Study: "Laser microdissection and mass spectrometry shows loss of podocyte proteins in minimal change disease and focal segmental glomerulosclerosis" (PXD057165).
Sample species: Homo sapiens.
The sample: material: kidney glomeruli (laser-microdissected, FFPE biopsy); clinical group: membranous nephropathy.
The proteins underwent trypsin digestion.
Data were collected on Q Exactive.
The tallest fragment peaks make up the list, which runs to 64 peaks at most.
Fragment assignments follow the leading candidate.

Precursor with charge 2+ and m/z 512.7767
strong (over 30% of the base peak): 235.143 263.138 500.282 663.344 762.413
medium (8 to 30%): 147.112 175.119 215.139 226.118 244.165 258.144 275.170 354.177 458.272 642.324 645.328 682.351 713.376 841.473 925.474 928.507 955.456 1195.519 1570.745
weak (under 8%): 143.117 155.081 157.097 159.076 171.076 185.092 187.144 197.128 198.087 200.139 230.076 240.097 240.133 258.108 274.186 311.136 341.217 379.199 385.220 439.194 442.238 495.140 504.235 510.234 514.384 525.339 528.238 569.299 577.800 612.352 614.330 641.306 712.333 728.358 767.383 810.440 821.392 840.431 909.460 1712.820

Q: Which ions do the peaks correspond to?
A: 147.11 is y1; 275.17 is y2; 500.28 is y4; 663.34 is y5; 762.41 is y6; 925.47 is y7; 263.14 is b2; 258.14 is y2-NH3; 385.22 is y3-H2O; 235.14 is a2; 226.12 is PQ internal; 354.18 is PQQ internal

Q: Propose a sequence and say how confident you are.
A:
#1 VYVYPQQK	almost certain, 99%

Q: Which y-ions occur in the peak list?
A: y1, y2, y4, y5, y6 and y7.

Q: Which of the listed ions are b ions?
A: b2.

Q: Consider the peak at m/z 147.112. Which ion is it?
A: m/z 147.112: y1, the last residue (K), charge 1+.

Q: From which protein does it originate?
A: Exostosin-1 (EXT1, Q16394), residues 116 to 123.